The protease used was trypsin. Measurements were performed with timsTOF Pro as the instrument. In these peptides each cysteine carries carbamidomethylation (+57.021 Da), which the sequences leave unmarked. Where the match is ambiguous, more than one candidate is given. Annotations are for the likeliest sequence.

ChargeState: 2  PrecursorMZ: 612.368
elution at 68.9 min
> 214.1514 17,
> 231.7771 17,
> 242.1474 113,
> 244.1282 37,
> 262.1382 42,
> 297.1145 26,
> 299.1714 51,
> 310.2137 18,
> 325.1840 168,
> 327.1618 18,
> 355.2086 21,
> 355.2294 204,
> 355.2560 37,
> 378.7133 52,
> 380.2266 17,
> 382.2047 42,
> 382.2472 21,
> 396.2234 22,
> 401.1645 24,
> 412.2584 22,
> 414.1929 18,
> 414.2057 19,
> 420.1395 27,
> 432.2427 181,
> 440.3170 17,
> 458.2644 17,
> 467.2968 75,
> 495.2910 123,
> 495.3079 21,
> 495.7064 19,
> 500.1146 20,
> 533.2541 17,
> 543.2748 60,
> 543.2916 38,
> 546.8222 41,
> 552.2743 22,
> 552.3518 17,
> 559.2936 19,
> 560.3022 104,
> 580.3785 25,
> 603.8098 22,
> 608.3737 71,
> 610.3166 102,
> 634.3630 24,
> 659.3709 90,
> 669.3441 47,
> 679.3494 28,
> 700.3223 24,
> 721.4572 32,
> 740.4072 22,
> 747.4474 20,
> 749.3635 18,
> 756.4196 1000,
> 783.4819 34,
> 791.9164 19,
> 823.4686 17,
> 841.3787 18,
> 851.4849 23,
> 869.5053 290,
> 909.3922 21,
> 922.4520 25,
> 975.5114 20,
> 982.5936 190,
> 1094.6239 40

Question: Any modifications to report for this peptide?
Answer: No modifications to list.

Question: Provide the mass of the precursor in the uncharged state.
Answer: 1222.721 Da, i.e. (m/z − 1.00728) × 2.

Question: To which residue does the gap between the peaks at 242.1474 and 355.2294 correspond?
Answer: Peak-to-peak difference 113.0820; matches leucine or isoleucine (L/I), residue mass 113.0841.

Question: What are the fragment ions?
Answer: y2+ +DK = 262.14; y4+ +GI = 432.24; y5+ +Q = 560.30; y6+ +V = 659.37; y7+ +P = 756.42; y7++ = 378.71; y8+ +L = 869.51; y9+ +L = 982.59; b2+ +LQ = 242.15; b3+ +L = 355.23; y2-H2O+ = 244.13; y5-NH3+ = 543.27; y8-H2O+ = 851.48; y10-H2O++ = 546.82; a2+ = 214.15; QGI internal = 299.17; PVQ internal = 325.18; PVQG internal = 382.20; QGID internal = 414.19; PVQGI internal = 495.29; PVQGID internal = 610.32

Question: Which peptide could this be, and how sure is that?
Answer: LQLLPVQGIDK
Est. probability: 0.99

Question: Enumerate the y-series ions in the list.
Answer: y2, y4, y5, y6, y7, y8 and y9.

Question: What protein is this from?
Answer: Vitellogenin-2-like (LOC116055329, A0A8D0ADA5, Sander lucioperca), residues 889 to 899 (not unique: other genes encoding it, 6).

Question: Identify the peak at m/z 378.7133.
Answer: Assignment for m/z 378.7133: y7++, i.e. the last 7 residues (PVQGIDK), charge 2+.